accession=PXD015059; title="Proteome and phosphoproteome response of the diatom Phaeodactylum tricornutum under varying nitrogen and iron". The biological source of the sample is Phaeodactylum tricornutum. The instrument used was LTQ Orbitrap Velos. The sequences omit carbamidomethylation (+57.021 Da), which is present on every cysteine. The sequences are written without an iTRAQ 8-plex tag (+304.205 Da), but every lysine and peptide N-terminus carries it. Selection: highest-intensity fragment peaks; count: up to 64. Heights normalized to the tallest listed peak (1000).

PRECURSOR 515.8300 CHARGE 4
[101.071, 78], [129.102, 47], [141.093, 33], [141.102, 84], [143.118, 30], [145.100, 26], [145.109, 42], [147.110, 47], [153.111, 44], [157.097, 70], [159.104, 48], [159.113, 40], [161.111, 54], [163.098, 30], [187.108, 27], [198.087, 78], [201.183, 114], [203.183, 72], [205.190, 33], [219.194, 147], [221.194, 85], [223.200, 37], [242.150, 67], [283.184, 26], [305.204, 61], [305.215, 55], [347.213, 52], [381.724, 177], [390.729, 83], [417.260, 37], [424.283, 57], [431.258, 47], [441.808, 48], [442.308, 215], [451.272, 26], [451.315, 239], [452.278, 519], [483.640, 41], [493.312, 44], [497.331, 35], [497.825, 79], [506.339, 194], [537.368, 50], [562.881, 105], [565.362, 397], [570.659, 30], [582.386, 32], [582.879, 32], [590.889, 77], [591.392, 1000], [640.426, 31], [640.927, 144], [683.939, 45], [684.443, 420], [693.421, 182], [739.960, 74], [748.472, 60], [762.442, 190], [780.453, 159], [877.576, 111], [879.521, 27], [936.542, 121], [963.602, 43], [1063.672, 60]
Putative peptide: FLQSVGLQKK, 99%
Molecular formula: C74[13C]21H162N23[15N]3O23 | Theoretical neutral mass: 2059.2922 Da | Intensity explained: 69% | Cleavages seen: 9 of 9
Assignments:
- 101.071: imm Q
- 129.102: internal-VG-CO
- 157.097: internal-VG
- 159.113: internal-SV-CO
- 187.108: internal-SV
- 242.150: internal-LQ
- 305.215: whole tag
- 424.283: a_1
- 442.308: y_2++
- 451.315: y_1
- 452.278: b_1
- 497.825: y_3-NH3++
- 506.339: y_3++
- 537.368: a_2
- 562.881: y_4++
- 565.362: b_2
- 582.879: y_5-NH3++
- 591.392: y_5++
- 640.927: y_6++
- 684.443: y_7++
- 693.421: b_3
- 739.960: y_8-NH3++
- 748.472: y_8++
- 762.442: b_4-H2O
- 780.453: b_4
- 879.521: b_5
- 936.542: b_6